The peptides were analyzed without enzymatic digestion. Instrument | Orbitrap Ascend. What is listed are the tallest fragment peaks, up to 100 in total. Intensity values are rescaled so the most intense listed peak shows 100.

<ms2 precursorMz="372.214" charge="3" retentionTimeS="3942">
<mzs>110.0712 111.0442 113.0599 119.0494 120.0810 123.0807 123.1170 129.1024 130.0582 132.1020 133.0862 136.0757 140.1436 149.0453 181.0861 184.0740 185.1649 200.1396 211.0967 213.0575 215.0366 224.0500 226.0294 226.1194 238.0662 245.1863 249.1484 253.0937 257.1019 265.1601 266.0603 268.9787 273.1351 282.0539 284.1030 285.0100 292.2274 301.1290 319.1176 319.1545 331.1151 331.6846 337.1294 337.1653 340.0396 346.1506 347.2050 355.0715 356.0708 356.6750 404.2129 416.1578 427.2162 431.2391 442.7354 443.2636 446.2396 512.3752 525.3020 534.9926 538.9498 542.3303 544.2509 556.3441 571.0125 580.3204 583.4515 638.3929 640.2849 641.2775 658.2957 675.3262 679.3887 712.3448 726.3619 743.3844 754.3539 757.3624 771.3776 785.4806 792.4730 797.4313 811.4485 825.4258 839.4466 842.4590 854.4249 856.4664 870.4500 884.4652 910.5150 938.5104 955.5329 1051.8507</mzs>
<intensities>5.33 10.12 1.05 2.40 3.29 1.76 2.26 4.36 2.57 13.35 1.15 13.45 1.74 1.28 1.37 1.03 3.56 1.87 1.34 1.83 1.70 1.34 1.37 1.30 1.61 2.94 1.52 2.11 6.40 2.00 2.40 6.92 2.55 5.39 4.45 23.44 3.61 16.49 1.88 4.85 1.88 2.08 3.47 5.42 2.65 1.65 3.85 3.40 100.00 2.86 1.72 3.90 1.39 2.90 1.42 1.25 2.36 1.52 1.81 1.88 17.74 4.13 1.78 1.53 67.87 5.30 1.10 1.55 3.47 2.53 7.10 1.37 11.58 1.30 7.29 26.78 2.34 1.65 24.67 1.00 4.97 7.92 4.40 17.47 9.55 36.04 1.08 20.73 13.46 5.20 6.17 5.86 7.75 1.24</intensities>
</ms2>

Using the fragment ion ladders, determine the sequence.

A neutral mass of 1113.620 Da follows from the precursor at m/z 372.214 with charge 3+.

Here is the b series, read from the N-terminus and starting from a proton (1.007):
b2 301.1290: +300.1217 = maybe H + Y, or N + W; order not shown
b3 416.1578: +115.0288 = D
b4 544.2509: +128.0931 = K
b5 658.2957: +114.0448 = N
b6 771.3776: +113.0819 = L/I
b7 870.4500: +99.0724 = V
Last b ion to MH+ minus water: 226.17 = tentatively L/I + L/I

These singly charged ions give only part of the sequence: [300.1217 Da]DKNLV[226.17 Da]. Mass does not tell L from I, so L stands for either.

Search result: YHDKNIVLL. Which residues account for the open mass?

YH accounts for the 300.1217 gap (calc. 300.122).
LL accounts for the 226.17 gap (calc. 226.168).
Total: 1113.618 Da calculated, 1113.620 Da from the precursor.

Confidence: 0.99
Peak identities:
m/z 110.0712: imm(H)
m/z 132.1020: y1
m/z 136.0757: imm(Y)
m/z 245.1863: y2
m/z 273.1351: a2
m/z 301.1290: b2
m/z 416.1578: b3
m/z 427.2162: b7-NH3 2+
m/z 544.2509: b4
m/z 640.2849: b5-H2O
m/z 641.2775: b5-NH3
m/z 658.2957: b5
m/z 743.3844: a6
m/z 754.3539: b6-NH3
m/z 771.3776: b6
m/z 870.4500: b7